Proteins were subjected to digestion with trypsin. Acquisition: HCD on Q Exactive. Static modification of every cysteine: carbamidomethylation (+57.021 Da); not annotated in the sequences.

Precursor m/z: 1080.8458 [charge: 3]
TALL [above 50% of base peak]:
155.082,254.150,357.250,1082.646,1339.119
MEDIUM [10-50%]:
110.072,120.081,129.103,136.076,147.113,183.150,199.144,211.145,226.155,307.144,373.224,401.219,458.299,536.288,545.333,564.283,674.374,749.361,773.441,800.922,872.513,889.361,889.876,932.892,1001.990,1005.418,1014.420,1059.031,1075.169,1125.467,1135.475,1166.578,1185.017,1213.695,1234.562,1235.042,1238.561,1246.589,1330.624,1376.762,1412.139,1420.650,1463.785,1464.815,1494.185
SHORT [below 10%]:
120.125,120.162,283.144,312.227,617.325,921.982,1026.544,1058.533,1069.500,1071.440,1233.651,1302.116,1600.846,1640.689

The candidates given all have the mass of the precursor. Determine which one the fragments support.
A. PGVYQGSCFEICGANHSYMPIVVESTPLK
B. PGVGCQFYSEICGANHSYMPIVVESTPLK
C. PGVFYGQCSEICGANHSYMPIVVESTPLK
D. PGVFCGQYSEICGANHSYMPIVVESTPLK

Best fit: C

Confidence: very high, 99%
Peaks accounted for: b3 254.150, y3 357.250, b2 155.082, y10 1082.646, y24++ 1339.119, b4 401.219, a4 373.224, y25++ 1420.650, a5 536.288, b5 564.283, p-NH3+++ 1075.169, y13 1463.785, y11 1213.695, y22++ 1246.589, a3 226.155, y1 147.113, y26++ 1494.185, y12 1376.762, y5 545.333, b11 1238.561, imm. H 110.072, y7 773.441, b18++ 1014.420, y6 674.374, b21++ 1185.017, b7 749.361, y18++ 1001.990, b17++ 932.892, y19++ isotope 1059.031, y21++ 1166.578, b22++ 1234.562, internal-PI 211.145, imm. Y 136.076, y24-NH3++ 1330.624, y8 872.513, b18-H2O++ 1005.418, imm. F 120.081, internal-VV 199.144, y1-H2O 129.103, internal-PI-CO 183.150, y14++ 800.922, b10 1125.467, y25-NH3++ 1412.139, y4 458.299, internal-IVV 312.227, y19++ 1058.533, b15 1640.689, y23-NH3++ 1302.116, y17++ 921.982, y14 1600.846, b19-NH3++ 1071.440